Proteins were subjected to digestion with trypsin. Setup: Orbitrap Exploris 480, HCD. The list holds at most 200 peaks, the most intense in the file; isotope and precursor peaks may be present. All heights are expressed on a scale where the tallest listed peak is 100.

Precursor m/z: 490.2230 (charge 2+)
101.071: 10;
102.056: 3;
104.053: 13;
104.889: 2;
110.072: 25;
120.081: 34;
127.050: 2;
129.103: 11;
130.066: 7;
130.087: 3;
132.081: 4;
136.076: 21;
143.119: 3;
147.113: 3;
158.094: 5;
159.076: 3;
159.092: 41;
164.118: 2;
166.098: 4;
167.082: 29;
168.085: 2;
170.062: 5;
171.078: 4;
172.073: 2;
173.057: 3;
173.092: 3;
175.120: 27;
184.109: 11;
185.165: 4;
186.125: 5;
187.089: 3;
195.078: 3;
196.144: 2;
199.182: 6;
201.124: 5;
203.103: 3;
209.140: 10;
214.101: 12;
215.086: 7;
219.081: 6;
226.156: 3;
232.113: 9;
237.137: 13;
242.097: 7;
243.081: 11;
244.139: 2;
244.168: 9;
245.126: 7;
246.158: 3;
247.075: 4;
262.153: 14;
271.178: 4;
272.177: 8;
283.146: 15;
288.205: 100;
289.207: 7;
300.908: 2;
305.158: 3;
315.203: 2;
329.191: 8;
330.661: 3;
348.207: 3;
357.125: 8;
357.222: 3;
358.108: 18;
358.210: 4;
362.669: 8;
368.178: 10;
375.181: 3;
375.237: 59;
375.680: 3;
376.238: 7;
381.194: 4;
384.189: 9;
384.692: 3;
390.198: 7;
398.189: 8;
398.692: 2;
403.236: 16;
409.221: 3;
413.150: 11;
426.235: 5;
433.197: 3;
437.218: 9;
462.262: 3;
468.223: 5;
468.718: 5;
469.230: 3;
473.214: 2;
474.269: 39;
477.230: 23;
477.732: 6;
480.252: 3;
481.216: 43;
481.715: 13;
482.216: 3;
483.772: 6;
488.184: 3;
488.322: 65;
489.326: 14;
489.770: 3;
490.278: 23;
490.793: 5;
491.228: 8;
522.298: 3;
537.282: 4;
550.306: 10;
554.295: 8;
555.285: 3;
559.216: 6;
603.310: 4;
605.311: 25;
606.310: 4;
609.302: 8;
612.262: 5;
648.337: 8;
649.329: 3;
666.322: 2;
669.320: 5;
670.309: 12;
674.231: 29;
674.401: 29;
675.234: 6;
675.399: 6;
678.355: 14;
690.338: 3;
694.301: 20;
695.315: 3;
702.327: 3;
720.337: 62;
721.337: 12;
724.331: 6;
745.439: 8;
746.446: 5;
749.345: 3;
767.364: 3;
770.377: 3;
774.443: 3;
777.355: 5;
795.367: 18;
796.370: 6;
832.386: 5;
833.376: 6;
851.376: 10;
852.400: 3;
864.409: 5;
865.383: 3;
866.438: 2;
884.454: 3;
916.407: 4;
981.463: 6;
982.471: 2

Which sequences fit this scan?
QMDMADLR (99%)

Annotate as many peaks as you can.
a1 (101.071); imm M (104.053); y1-NH3 (158.094); y1 (175.120); a2 (232.113); b2-H2O (242.097); b2-NH3 (243.081); y2-NH3 (271.178); y2 (288.205); y2 isotope (289.207); b3-H2O (357.125); b3-NH3 (358.108); y3 (403.236); y4 (474.269); precursor-H2O²⁺ (481.216); precursor-H2O²⁺ isotope (481.715); precursor-H2O²⁺ 2nd isotope (482.216); y5 (605.311); y5 isotope (606.310); b6-H2O (674.231); b6-H2O isotope (675.234); y6-H2O (702.327); y6 (720.337); y6 isotope (721.337); y7-H2O (833.376); y7 (851.376)
Looks chimeric with: HVKDEDAWILSR (3+, m/z 490.26): b2 (237.137); y2 (262.153); y3 (375.237); y4 (488.322); b5 (609.302); y5 (674.401); b6 (724.331); y6 (745.439); b7 (795.367)